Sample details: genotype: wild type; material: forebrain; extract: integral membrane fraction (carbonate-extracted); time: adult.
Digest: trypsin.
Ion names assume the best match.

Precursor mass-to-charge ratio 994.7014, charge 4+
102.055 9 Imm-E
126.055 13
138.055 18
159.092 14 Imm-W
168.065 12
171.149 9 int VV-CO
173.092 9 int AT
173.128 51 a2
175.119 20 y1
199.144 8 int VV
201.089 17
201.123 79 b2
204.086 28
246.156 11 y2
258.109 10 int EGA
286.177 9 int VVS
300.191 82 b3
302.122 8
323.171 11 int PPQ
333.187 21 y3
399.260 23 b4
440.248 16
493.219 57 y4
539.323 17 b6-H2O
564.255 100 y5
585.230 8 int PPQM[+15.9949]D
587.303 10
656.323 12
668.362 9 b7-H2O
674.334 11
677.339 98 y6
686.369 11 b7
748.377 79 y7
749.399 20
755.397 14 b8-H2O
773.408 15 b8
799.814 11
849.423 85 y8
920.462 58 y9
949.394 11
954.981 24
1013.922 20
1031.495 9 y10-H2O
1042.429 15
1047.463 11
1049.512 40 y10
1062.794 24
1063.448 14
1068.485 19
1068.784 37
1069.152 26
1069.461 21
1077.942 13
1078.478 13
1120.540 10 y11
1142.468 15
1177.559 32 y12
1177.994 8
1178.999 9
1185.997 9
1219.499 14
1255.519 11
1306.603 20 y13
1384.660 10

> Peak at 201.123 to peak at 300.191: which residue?
Here the gap is 99.068, a match for valine (V) with its residue mass of 99.068.

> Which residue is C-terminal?
Arginine (R).

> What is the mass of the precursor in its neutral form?
3974.776 Da, where the mass equals 4 times (m/z − 1.00728).

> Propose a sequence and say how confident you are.
#1 TVVVSAESPPQM[+15.9949]DESSC[+57.0215]PSHQTWLEGAEATALAC[+57.0215]SAR (99%)

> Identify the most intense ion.
m/z 564.255 is due to y5, that is, the last 5 residues (ACSAR), charge 1+.

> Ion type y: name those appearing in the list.
y1, y2, y3, y4, y5, y6, y7, y8, y9, y10, y11, y12 and y13.

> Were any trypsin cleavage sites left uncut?
No missed sites.